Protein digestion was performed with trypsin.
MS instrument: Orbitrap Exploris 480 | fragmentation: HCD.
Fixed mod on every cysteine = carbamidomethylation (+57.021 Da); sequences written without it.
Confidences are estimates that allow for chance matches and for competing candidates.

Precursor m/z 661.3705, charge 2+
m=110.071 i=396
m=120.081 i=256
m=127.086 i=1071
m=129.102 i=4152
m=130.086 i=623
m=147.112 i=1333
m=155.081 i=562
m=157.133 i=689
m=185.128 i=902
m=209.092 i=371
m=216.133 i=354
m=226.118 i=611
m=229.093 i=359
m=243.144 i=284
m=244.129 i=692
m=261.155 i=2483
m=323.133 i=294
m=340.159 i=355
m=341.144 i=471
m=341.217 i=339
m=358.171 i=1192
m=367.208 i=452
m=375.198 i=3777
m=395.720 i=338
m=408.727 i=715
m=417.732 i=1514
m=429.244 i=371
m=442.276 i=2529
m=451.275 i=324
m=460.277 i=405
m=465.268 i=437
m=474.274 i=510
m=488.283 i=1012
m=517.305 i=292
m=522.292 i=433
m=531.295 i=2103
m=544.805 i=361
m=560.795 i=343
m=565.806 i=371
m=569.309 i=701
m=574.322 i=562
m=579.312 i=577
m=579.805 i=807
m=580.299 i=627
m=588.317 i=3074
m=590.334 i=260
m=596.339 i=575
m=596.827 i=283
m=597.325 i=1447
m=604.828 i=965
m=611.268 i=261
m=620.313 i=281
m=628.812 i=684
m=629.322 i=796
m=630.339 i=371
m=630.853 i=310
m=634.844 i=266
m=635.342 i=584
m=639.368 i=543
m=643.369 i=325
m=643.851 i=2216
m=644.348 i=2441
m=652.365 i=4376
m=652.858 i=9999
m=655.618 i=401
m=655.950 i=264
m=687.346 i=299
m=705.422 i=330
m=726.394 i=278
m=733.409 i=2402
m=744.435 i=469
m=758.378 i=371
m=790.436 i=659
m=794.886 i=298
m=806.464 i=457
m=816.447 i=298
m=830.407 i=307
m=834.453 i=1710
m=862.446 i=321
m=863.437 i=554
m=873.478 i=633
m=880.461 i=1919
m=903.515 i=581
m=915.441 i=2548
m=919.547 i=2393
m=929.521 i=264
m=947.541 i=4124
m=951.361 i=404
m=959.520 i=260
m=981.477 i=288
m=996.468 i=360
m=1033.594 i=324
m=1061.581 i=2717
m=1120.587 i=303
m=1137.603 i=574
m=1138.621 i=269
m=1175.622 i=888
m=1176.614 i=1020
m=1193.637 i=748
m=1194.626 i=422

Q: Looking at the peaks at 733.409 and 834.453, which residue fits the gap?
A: It works out to 101.044, which fits threonine (T) (residue mass 101.048).

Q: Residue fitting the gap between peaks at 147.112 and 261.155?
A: A gap of 114.043 fits asparagine (N), residue mass 114.043.

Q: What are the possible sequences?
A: IATRPGHTINNK [99%]

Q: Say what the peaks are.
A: immonium H (110.071), internal PG-CO (127.086), y1-H2O (129.102), y1-NH3 (130.086), y1 (147.112), internal PG (155.081), a2 (157.133), b2 (185.128), internal NN (229.093), y2-H2O (243.144), y2-NH3 (244.129), y2 (261.155), y3-NH3 (358.171), b7++ (367.208), y3 (375.198), b8-H2O++ (408.727), b8++ (417.732), b4 (442.276), b9-H2O++ (465.268), b9++ (474.274), y4 (488.283), b10-H2O++ (522.292), b10++ (531.295), y10-NH3++ (560.795), y10++ (569.309), b11-H2O++ (579.312), b11-NH3++ (579.805), b11++ (588.317), y11++ (604.828), internal PGHTIN (620.313), precursor-H2O++ (652.365), precursor-NH3++ (652.858), y6 (726.394), b7 (733.409), a8 (806.464), b8-H2O (816.447), b8 (834.453), y8-H2O (862.446), y8-NH3 (863.437), y8 (880.461), a9 (919.547), b9-H2O (929.521), b9 (947.541), a10 (1033.594), b10 (1061.581), y10-NH3 (1120.587), y10 (1137.603), b11 (1175.622)